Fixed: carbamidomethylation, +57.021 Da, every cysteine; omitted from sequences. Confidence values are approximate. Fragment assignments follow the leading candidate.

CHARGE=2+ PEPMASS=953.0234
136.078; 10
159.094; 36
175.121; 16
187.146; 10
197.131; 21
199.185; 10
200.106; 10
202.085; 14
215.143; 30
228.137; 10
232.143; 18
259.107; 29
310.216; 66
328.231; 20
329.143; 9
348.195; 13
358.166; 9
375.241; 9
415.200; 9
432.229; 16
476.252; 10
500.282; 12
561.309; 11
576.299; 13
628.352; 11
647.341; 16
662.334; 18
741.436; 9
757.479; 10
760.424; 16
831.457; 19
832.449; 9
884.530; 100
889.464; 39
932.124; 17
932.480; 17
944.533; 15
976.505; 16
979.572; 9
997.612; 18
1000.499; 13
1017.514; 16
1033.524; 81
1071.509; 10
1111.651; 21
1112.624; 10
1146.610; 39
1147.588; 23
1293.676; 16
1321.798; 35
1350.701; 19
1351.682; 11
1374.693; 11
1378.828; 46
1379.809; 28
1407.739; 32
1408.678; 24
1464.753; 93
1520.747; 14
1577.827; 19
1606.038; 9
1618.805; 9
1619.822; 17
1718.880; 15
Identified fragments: [(175.121, "y1"), (232.143, "y2"), (576.299, "y5"), (647.341, "y6"), (760.424, "y7"), (889.464, "y8"), (976.505, "y9"), (1033.524, "y10"), (1146.610, "y11"), (1293.676, "y12"), (1350.701, "y13"), (1407.739, "y14"), (1464.753, "y15"), (1577.827, "y16"), (215.143, "b2"), (328.231, "b3"), (197.131, "b2-H2O"), (310.216, "b3-H2O"), (741.436, "b8-H2O"), (187.146, "a2"), (228.137, "internal IGG")]
Top candidate: ITIIGGGFLGSELACALGR
How sure: probable, 90%
Mods: only the fixed ones; Chemical formula: C84H141N23O25S; Precursor mass error: +7.0 ppm; Species: Homo sapiens; Neutral mass: 1904.032 Da; Order not fixed by the main ion series: I1-T2, C15-L17

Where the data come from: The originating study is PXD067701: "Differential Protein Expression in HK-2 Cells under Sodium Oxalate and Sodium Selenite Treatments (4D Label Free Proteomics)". The biological material was derived from Homo sapiens. Recorded for this sample: strain: HK-2; material: cells. The enzyme used for digestion was trypsin. The instrument was Q Exactive, and the fragmentation method was HCD.